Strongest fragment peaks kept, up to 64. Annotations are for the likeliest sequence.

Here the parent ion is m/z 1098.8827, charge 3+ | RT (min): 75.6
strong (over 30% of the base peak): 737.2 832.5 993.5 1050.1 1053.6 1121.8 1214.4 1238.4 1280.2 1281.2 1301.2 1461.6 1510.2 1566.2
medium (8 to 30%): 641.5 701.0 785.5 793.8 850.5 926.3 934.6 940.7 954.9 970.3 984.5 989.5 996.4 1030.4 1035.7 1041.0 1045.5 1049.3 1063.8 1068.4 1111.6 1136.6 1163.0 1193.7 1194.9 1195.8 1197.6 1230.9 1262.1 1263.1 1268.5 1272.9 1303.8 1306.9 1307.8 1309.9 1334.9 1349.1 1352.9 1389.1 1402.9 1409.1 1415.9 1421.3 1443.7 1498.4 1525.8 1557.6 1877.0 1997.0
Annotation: y7 737.2 | y8 850.5 | y18 2+ 993.5 | y21 2+ 1163.0 | y11 1193.7 | b10 1197.6 | b21-H2O 2+ 1214.4 | y24-H2O 2+ 1334.9 | y13 1443.7 | y27 2+ 1510.2 | b17-H2O 1997.0
Rank 1: EFQGFSQFLLLQALQTYSDDILSSETSVK, strong
Modified residues: none
Elemental formula: C149H228N34O50
Theoretical neutral mass: 3293.6344 Da
Error: -2.5 ppm
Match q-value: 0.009
Source protein: LIM domain only 7 (Lmo7, A0AAQ4VMW3)
Protein positions: 394-422
Observed mass: 3293.626 Da

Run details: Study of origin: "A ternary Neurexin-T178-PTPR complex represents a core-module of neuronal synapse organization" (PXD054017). Organisms in this study: Mus musculus and Rattus norvegicus. The sample: material: brain membrane fraction; treatment: affinity purification with anti-NRX1A; method: Orbitrap Elite, CID top10. The digesting enzyme was trypsin. Fragmentation technique: CID. The fragment scans are low resolution (about ±0.5 m/z).